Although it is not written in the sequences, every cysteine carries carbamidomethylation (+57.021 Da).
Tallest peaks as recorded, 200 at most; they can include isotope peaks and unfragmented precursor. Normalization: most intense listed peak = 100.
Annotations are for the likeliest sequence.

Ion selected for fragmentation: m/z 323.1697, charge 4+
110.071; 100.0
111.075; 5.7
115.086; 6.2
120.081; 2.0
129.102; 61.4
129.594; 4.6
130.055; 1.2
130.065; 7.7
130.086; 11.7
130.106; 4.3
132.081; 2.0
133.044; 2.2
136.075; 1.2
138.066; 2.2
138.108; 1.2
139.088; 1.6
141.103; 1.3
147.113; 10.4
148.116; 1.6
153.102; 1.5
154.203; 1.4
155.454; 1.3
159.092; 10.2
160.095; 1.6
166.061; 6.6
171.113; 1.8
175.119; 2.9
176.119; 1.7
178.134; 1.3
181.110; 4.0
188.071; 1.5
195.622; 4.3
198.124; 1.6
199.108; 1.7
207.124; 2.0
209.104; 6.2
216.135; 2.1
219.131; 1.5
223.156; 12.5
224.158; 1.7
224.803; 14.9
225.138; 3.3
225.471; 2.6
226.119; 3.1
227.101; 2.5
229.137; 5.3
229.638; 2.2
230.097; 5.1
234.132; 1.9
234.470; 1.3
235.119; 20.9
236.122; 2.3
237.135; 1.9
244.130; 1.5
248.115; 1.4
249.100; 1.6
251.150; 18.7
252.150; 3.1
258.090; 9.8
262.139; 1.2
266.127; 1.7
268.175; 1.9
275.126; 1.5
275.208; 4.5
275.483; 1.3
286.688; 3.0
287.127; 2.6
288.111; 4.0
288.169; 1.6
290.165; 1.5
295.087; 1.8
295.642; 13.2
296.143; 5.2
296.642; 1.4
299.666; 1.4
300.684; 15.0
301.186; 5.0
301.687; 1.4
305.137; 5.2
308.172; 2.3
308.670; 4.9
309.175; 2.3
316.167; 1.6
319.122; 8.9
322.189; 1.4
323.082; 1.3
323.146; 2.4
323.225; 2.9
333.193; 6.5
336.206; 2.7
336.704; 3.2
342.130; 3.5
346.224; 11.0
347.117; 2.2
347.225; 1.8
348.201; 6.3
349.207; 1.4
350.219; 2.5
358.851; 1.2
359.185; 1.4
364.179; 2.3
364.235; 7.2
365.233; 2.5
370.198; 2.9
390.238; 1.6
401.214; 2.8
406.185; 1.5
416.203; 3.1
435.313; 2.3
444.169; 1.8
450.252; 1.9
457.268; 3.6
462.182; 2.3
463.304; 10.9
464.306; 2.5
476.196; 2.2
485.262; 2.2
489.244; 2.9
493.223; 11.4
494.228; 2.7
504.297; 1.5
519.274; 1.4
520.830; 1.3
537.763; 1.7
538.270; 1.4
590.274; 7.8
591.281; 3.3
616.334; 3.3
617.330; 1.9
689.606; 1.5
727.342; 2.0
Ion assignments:
ion	m/z
H immonium	110.071
H immonium M+1	111.075
y1-H2O	129.102
y1-NH3	130.086
C(cam) immonium	133.044
y1	147.113
y1 M+1	148.116
W immonium	159.092
W immonium M+1	160.095
b2-H2O	198.124
b2-NH3	199.108
b2	216.135
b6(3+)	234.132
y4-NH3(2+)	287.127
y4(2+)	295.642
y4(2+) M+1	296.143
y4(2+) M+2	296.642
y2-NH3	316.167
y2	333.193
int. PHI	348.201
int. PHI M+1	349.207
y8(3+)	358.851
y8(3+) M+1	359.185
int. PCW	444.169
b4	450.252
y3-NH3	476.196
int. PHIH	485.262
y7(2+)	489.244
y3	493.223
y3 M+1	494.228
y8(2+)	537.763
y8(2+) M+1	538.270
y4	590.274
y4 M+1	591.281
y5	727.342
Shortlist: {"SKPHIHPCWK": "very strong"}
Formula: C59H88N18O13S; Precursor mass error: -0.2 ppm; Share of listed intensity explained: 46%; Taxon: Homo sapiens; Observed mass: 1288.650 Da
Probable second peptide in the scan: HLLVHAPEDKK [z=4] - b2 251.150, y2 275.208, b3 364.235, y3 390.238, b4 463.304, y5 616.334

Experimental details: Sample origin: Homo sapiens. The sample: strain: U2OS; material: cells; genotype: TMEM55B wild type-GFP expression (adenovirus); treatment: sodium arsenite; dose: 300 µM; time: 2 h; extract: GFP pull-down, gel band, chymotrypsin digest. These are HCD spectra acquired on Orbitrap Fusion Lumos.